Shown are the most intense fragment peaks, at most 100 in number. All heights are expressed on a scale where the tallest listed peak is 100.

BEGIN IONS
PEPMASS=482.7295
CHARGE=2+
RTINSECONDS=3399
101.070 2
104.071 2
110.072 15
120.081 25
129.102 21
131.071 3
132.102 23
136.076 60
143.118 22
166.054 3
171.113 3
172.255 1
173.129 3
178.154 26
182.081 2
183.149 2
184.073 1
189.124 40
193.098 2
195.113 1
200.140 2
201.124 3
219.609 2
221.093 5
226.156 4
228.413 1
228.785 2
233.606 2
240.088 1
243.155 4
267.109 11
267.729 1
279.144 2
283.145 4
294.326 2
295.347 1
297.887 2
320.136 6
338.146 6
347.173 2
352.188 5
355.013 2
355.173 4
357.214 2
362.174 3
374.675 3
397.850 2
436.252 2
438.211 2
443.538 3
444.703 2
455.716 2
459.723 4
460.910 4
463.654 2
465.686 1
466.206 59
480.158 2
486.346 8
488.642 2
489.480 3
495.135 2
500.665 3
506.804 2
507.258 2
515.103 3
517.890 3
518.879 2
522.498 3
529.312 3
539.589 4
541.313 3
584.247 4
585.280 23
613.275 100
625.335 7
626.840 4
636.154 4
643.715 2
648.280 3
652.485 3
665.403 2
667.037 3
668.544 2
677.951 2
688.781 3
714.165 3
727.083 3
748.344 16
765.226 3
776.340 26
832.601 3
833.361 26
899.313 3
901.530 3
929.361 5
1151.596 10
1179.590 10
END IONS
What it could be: {"HEAQFYGL": 0.99}
Calculated monoisotopic mass: 963.4450 Da
Intensity explained: 62%
Bond coverage: 6 of 7
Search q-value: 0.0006
Protein: SH3KBP1-binding protein 1 (SHKBP1, Q8TBC3)
Protein positions: 96-103
Taxon: Homo sapiens
Annotated peaks:
| m/z | ion |
|---|---|
| 101.070 | Imm-Q |
| 110.072 | Imm-H |
| 120.081 | Imm-F |
| 132.102 | y_1 |
| 136.076 | Imm-Y |
| 171.113 | y_2-H2O |
| 189.124 | y_2 |
| 193.098 | internal YG-CO |
| 221.093 | internal YG |
| 233.606 | b_4^2 |
| 267.109 | b_2 |
| 320.136 | b_3-H2O |
| 338.146 | b_3 |
| 347.173 | internal AQF |
| 352.188 | y_3 |
| 438.211 | a_4 |
| 466.206 | b_4 |
| 585.280 | a_5 |
| 613.275 | b_5 |
| 748.344 | a_6 |
| 776.340 | b_6 |
| 833.361 | b_7 |

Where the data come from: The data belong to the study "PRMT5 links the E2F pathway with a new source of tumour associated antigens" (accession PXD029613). This sample is of Homo sapiens origin. Immunopeptidomics of HLA class I peptides from HCT116 colon cancer cells treated with the PRMT5 inhibitor T1-44 or DMSO vehicle. The aim is to find retained-intron-derived peptides presented on MHC class I after PRMT5 inhibition. Experimental condition: strain: HCT116; material: colon cancer cells. Enzyme field: none; sample not digested. The measurements were made on Orbitrap Fusion Lumos.